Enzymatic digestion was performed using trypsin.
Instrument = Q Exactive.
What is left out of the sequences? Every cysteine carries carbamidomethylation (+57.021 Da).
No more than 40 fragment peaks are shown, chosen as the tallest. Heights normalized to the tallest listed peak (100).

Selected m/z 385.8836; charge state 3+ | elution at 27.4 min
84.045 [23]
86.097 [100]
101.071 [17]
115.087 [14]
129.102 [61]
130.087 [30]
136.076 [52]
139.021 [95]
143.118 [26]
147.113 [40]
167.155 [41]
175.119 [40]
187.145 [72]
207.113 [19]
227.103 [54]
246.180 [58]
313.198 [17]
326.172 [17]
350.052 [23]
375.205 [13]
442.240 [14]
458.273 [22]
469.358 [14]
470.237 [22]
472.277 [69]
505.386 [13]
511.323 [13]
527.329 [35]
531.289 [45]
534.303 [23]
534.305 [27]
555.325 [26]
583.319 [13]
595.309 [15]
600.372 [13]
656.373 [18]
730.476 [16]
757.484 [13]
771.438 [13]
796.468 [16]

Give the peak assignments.
imm E-H2O 84.05, imm L/I 86.10, y1-H2O 129.10, y1-NH3 130.09, y1 147.11, a2 187.15, y2 246.18, int PEV 326.17, b4 458.27, int RSPE 470.24, y4 472.28, a5 527.33, b5 555.33

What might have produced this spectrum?
TIRSPEPEVK
P(correct): 99%